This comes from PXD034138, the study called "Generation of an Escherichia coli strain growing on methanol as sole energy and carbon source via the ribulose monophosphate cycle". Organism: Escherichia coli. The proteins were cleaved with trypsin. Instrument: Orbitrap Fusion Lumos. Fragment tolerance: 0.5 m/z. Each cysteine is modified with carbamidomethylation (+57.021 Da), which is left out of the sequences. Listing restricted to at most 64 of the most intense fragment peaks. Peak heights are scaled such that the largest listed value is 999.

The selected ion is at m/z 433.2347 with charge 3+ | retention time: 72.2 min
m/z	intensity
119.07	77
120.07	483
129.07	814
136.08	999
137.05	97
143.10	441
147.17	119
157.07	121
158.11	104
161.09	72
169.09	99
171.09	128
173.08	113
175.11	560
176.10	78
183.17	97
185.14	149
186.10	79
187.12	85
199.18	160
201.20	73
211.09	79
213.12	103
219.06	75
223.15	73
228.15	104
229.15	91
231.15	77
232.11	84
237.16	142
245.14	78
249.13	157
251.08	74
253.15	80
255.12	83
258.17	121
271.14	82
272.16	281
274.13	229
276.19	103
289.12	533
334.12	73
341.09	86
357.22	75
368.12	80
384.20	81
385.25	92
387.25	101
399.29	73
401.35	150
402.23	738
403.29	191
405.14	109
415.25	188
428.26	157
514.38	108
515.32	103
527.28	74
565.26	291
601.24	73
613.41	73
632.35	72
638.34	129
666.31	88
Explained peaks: 175.11: y1 +R | 289.12: y2 +N | 402.23: y3 +I | 565.26: y4 +Y | 666.31: y5 +T | 171.09: b2 +GL | 632.35: b6 | 157.07: y1-H2O | 272.16: y2-NH3 | 384.20: y3-H2O | 385.25: y3-NH3 | 428.26: b4-H2O | 143.10: a2 | 271.14: y2-H2O or a3 | 120.07: imm(F) | 136.08: imm(Y) | 403.29: y3+i
Likeliest peptide: GLKFGETYINR
Assignment confidence: high
Calculated mass: 1296.6826 Da | Share of listed intensity explained: 49% | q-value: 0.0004 | Organism: Escherichia coli | Measured neutral mass: 1296.682 Da